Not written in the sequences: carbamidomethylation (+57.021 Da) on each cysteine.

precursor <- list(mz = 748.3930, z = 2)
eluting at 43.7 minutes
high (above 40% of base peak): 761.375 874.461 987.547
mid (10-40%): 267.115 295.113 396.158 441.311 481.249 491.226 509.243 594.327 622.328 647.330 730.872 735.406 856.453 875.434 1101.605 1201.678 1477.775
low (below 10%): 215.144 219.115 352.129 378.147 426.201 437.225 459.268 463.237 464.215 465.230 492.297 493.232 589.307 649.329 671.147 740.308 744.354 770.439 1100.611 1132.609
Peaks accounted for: 647.330 -> y7+, 761.375 -> y8+, 874.461 -> y9+, 987.547 -> y10+, 1100.611 -> y11+, 1201.678 -> y12+, 295.113 -> b2+, 396.158 -> b3+, 509.243 -> b4+, 622.328 -> b5+, 735.406 -> b6+, 744.354 -> y8-NH3+, 856.453 -> y9-H2O+, 378.147 -> b3-H2O+, 491.226 -> b4-H2O+, 267.115 -> a2+, 481.249 -> a4+, 594.327 -> a5+
Likeliest peptide: YMTLLLNGGTIDGK (prob. 90%)
PTMs: none; Chemical formula: C66H110N16O21S; Calculated monoisotopic mass: 1494.7752 Da; Intensity explained: 73%; Cleavages seen: 6 of 13; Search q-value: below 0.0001; Organism: Caulobacter vibrioides

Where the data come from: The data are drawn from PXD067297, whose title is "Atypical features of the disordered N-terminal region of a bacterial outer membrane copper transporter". The sample was prepared from Caulobacter vibrioides NA1000. Sample details: strain: NA1000; medium: PYE. Digestion: trypsin. MS used: timsTOF Pro.